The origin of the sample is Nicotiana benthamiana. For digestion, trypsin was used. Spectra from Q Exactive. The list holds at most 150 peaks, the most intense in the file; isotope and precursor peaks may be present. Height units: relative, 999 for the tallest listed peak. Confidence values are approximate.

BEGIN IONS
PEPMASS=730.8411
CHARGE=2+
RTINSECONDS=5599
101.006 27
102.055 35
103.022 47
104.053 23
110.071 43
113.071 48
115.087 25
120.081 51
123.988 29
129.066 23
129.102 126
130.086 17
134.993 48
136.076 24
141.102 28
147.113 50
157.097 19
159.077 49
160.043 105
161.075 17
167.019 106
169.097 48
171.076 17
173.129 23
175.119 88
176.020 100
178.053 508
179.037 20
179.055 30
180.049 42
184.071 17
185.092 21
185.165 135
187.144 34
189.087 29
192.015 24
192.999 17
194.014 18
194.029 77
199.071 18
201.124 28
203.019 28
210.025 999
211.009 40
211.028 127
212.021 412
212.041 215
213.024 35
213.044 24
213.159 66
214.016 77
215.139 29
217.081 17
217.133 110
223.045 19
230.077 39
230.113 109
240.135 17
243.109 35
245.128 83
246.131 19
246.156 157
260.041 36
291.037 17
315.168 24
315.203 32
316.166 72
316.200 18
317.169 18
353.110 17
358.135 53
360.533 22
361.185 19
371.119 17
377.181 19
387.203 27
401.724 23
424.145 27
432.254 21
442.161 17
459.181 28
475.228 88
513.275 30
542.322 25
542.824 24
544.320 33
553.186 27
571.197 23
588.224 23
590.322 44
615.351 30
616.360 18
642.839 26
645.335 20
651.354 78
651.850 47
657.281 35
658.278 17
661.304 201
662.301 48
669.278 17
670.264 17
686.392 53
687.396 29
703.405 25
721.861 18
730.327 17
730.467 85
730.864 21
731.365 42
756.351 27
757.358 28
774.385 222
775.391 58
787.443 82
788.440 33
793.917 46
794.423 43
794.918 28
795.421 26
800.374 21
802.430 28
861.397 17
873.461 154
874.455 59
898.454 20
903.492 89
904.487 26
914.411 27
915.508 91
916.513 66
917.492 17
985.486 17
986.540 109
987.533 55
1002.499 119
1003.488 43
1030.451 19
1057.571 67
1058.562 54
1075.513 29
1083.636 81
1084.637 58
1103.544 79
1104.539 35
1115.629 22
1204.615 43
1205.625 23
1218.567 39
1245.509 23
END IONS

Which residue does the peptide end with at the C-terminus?
The residue is arginine (R).

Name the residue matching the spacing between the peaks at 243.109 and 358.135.
The gap comes to 115.026. The residue that fits is aspartate (D), residue mass 115.027.

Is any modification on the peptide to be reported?
No.

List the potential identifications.
* AGNDTEVLWNDAR (confidence 99%)

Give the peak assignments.
102.055 (imm. E), 129.066 (b2), 175.119 (y1), 243.109 (b3), 246.156 (y2), 358.135 (b4), 361.185 (y3), 442.161 (b5-NH3), 459.181 (b5), 475.228 (y4), 571.197 (b6-NH3), 588.224 (b6), 661.304 (y5), 669.278 (b7-H2O), 670.264 (b7-NH3), 757.358 (y6-NH3), 774.385 (y6), 775.391 (y6 iso1), 800.374 (b8), 873.461 (y7), 985.486 (y8-NH3), 1002.499 (y8), 1103.544 (y9), 1104.539 (y9 iso1), 1218.567 (y10)

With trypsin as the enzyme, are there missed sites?
None were missed.

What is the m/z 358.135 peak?
Ion: b4. m/z: 358.135. Corresponds to the first 4 residues (AGND), charge 1+.

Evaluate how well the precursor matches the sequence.
Calculated m/z: 730.8419; error: -1.0 ppm.